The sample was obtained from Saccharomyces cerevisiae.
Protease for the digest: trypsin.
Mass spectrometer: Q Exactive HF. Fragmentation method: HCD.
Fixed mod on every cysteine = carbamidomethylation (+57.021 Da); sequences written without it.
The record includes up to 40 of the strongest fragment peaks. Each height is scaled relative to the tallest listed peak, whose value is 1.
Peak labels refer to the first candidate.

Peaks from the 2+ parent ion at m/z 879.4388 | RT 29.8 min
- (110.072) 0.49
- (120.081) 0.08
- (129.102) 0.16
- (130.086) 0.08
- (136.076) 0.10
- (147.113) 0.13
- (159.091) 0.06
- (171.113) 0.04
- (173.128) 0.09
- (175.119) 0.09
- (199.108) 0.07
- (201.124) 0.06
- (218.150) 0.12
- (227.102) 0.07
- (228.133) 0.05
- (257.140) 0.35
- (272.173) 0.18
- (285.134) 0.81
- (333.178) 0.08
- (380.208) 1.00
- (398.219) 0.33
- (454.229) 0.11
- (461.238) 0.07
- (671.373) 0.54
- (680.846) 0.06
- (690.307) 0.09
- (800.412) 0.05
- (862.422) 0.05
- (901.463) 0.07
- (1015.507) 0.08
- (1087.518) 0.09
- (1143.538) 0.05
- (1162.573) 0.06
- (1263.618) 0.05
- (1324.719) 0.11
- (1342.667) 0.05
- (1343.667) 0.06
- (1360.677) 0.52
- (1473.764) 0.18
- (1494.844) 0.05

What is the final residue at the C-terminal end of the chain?
Lysine (K).

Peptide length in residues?
15 residues long.

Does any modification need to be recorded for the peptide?
No reportable modification.

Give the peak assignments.
y1 +K at 147.113 | y2 +A at 218.150 | y3 +D at 333.178 | y4 +Q at 461.238 | y6 +PL at 671.373 | y7 +E at 800.412 | y8 +T at 901.463 | y9 +N at 1015.507 | y10 +F at 1162.573 | y11 +T at 1263.618 | y12 +P at 1360.677 | y12 2+ at 680.846 | y13 +L at 1473.764 | b2 +HF at 285.134 | b3 +L at 398.219 | b9 at 1087.518 | y1-H2O at 129.102 | y1-NH3 at 130.086 | y2-NH3 at 201.124 | y12-H2O at 1342.667 | b3-H2O at 380.208 | a2 at 257.140 | internal PT-CO at 171.113 | internal PT at 199.108 | internal EP at 227.102 | internal PLQD at 454.229 | internal PTFNTE at 690.307 | imm H at 110.072 | imm F at 120.081 | y12-H2O 13C at 1343.667

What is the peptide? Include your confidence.
- HFLPTFNTEPLQDAK 0.90

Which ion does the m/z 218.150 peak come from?
m/z 218.150 = y2; the last 2 residues (AK), charge 1+.